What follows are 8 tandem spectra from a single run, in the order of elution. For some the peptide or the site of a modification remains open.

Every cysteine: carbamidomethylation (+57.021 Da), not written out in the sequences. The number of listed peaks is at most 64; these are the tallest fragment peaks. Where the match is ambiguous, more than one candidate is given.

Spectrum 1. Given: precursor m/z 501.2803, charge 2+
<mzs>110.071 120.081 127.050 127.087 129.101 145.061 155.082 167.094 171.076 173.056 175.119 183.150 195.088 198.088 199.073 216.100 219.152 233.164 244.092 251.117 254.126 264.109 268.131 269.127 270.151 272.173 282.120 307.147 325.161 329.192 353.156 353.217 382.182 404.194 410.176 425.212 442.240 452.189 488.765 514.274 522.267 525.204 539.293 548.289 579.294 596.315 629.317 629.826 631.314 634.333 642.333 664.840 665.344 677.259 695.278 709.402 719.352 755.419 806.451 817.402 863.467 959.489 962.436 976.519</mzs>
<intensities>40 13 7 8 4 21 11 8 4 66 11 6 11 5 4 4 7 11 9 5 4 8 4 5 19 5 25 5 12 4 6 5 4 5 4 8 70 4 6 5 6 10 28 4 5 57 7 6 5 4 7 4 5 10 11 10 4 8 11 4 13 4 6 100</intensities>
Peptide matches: {"VFLQHTTR": "90%"}
Bond coverage: 4 of 7; Source protein: Endoplasmic reticulum metallopeptidase 1 (ERMP1, A0ABI0NKG0); Protein's organism: Bos taurus; Residues whose order the peaks leave open: V1-F2, H5-T7
Fragment annotation: 110.071 [imm H] | 120.081 [imm F] | 175.119 [y1] | 219.152 [a2] | 514.274 [y4] | 642.333 [y5] | 755.419 [y6]

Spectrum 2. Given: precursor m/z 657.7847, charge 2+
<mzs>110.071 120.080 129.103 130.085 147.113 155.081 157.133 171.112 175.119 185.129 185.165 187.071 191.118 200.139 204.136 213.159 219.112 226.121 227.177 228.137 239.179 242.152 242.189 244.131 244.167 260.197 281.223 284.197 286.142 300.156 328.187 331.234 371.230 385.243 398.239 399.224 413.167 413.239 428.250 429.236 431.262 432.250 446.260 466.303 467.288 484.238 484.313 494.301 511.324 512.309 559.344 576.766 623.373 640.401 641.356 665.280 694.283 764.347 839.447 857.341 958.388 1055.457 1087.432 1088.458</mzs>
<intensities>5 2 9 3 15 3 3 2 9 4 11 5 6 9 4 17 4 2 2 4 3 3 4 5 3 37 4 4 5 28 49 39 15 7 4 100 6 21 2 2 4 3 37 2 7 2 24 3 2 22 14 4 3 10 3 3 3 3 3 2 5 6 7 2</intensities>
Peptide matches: {"NLETYCEETR": "90%"}
Bond coverage: 5 of 9; Source protein: Leucine--tRNA ligase, cytoplasmic (LARS1, A0A3S5ZPT9); Protein's organism: Bos taurus; Residues whose order the peaks leave open: N1-L2, C6-T9
Fragment annotation: 175.119 [y1] | 200.139 [a2] | 228.137 [b2] | 694.283 [y5] | 857.341 [y6] | 958.388 [y7] | 1087.432 [y8]

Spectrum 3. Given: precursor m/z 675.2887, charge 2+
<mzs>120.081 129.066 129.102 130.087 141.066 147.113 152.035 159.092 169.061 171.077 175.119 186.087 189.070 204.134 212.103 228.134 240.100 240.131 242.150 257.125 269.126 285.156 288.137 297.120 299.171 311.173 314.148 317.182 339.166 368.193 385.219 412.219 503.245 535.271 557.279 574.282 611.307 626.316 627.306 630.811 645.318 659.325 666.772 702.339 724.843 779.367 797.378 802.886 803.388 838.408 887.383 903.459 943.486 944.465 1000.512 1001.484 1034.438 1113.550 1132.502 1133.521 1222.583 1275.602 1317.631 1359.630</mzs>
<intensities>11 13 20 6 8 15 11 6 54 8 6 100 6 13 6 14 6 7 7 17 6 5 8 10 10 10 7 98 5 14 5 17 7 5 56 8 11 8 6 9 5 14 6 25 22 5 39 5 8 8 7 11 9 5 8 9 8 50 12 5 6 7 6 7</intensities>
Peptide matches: {"WEFTCQHGER": "90%"}
Bond coverage: 3 of 9; Source protein: Gamma-interferon-inducible lysosomal thiol reductase (IFI30, A6QPN6); Protein's organism: Bos taurus; Residues whose order the peaks leave open: W1-E2, T4-E9
Fragment annotation: 120.081 [imm F] | 159.092 [imm W] | 175.119 [y1] | 288.137 [a2] | 666.772 [precursor-NH3++] | 887.383 [y7] | 1034.438 [y8]

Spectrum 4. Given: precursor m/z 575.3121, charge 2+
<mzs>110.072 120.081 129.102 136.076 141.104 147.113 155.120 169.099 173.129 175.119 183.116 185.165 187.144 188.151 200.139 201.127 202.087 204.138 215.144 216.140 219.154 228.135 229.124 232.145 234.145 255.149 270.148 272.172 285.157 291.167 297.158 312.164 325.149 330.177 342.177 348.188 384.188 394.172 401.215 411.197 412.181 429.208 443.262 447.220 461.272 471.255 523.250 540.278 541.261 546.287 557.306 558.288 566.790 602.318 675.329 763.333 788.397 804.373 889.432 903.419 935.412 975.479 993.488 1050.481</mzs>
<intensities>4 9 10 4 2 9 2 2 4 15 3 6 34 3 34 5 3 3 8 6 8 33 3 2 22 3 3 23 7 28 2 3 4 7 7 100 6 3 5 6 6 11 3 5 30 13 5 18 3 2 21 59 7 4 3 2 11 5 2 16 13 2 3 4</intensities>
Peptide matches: {"RDSFQEVLR": "40%"}
Fragment annotation: 120.081 [imm F] | 175.119 [y1] | 566.790 [precursor-NH3++] | 763.333 [b6] | 975.479 [b8] | 993.488 [y8]

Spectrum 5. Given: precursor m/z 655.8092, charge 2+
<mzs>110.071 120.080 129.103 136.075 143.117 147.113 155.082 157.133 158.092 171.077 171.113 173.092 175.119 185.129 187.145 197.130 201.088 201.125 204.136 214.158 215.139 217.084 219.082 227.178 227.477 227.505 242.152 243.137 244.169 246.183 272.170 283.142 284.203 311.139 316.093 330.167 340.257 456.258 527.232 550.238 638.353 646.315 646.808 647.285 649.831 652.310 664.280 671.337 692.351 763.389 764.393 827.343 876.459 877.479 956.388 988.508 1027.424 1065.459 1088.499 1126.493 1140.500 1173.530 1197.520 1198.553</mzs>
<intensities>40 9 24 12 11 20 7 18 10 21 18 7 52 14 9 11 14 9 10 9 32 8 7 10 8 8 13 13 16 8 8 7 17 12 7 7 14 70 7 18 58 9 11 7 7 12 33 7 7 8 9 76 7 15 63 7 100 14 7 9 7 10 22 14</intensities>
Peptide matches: {"LGIAEYNSQCR": "99%"}
Bond coverage: 8 of 10; Source protein: Isoleucine--tRNA ligase, cytoplasmic (IARS1, A0AAA9TK25); Protein's organism: Bos taurus; Residues whose order the peaks leave open: S8-C10
Fragment annotation: 136.075 [imm Y] | 143.117 [a2] | 158.092 [y1-NH3] | 171.113 [b2] | 175.119 [y1] | 550.238 [y4] | 646.808 [precursor-H2O++] | 664.280 [y5] | 827.343 [y6] | 956.388 [y7] | 1027.424 [y8] | 1140.500 [y9] | 1197.520 [y10]

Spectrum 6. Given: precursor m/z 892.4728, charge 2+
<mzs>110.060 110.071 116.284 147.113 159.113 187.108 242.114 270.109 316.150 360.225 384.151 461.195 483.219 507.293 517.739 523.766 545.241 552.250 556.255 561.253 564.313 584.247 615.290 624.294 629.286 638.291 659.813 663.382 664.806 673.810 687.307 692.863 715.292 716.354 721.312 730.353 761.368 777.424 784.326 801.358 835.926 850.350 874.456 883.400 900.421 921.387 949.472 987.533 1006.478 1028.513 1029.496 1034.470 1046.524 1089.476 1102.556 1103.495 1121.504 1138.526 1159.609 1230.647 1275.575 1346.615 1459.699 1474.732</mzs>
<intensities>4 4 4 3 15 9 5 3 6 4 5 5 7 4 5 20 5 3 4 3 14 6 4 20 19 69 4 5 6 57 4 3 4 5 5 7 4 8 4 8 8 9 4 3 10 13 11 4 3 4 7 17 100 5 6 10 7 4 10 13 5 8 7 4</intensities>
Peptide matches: {"IPVEDKDLINTANWR": "90%"}
Bond coverage: 7 of 14; Source protein: Desmocollin-3 (DSC3, Q28060); Protein's organism: Bos taurus; Residues whose order the peaks leave open: P2-V3, E4-D5, N10-R15
Fragment annotation: 761.368 [y6] | 835.926 [y14++] | 874.456 [y7] | 987.533 [y8] | 1102.556 [y9] | 1230.647 [y10] | 1474.732 [y12]

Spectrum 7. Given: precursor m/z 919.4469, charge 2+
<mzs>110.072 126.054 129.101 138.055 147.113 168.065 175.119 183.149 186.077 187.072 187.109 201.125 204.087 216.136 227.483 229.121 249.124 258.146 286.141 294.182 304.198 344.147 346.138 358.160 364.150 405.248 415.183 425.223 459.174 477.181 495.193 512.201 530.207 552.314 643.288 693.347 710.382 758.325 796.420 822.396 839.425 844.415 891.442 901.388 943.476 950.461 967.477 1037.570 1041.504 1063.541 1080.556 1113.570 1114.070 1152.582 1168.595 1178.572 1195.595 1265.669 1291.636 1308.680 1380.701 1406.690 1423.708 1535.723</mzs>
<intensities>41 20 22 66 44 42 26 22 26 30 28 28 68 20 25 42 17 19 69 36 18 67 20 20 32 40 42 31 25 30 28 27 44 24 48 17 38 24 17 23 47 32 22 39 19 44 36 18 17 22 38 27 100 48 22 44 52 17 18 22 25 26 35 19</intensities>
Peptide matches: {"ADDIDIEAM(ox)LEAPYKK": "90%"}
Bond coverage: 5 of 15; Source protein: RNA binding motif protein 39 (RBM39, A0ABI0NMH2); Protein's organism: Bos taurus; Residues whose order the peaks leave open: A1-D2, D3-I4, E7-K15
Fragment annotation: 129.101 [y1-H2O] | 147.113 [y1] | 187.072 [b2] | 344.147 [internal DDI] | 358.160 [internal DIE] | 415.183 [b4] | 512.201 [b5-H2O] | 530.207 [b5] | 643.288 [b6] | 1178.572 [y10-NH3] | 1195.595 [y10] | 1291.636 [y11-NH3] | 1308.680 [y11] | 1406.690 [y12-NH3] | 1423.708 [y12]

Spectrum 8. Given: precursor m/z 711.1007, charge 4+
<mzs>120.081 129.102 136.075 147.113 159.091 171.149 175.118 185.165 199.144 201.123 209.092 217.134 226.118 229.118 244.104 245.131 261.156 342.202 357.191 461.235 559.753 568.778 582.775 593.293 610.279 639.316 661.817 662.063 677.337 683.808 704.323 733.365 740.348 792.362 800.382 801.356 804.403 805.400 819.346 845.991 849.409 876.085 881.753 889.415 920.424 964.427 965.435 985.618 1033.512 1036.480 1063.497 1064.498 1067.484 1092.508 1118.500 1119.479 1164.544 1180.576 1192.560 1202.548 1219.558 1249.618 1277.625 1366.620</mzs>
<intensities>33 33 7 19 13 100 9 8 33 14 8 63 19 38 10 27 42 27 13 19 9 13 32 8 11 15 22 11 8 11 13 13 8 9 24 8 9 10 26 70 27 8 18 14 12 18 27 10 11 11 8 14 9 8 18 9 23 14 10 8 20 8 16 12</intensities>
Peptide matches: {"VVPFFERPDFQLFTGNKDQDAENK": "99%"}
Bond coverage: 12 of 23; Source protein: ERO1-like protein alpha (ERO1A, A5PJN2); Protein's organism: Bos taurus; Residues whose order the peaks leave open: F5-Q11, G15-K17, Q19-D20, A21-E22
Fragment annotation: 120.081 [imm F] | 129.102 [y1-H2O] | 147.113 [y1] | 171.149 [a2] | 199.144 [b2] | 261.156 [y2] | 461.235 [y4] | 559.753 [y10++] | 610.279 [y11++] | 677.337 [internal PFFER] | 683.808 [y12++] | 704.323 [y6] | 740.348 [y13++] | 800.382 [y20+++] | 819.346 [y7] | 849.409 [y21+++] | 881.753 [y22+++] | 1118.500 [y10] | 1202.548 [y11-NH3] | 1219.558 [y11] | 1366.620 [y12]

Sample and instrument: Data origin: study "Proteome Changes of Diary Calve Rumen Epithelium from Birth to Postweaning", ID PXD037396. Taxonomy: Bos taurus. Experimental condition: strain: Holstein; material: rumen epithelium. Proteins were cut into peptides with trypsin. How were the spectra acquired? On Q Exactive HF, using HCD.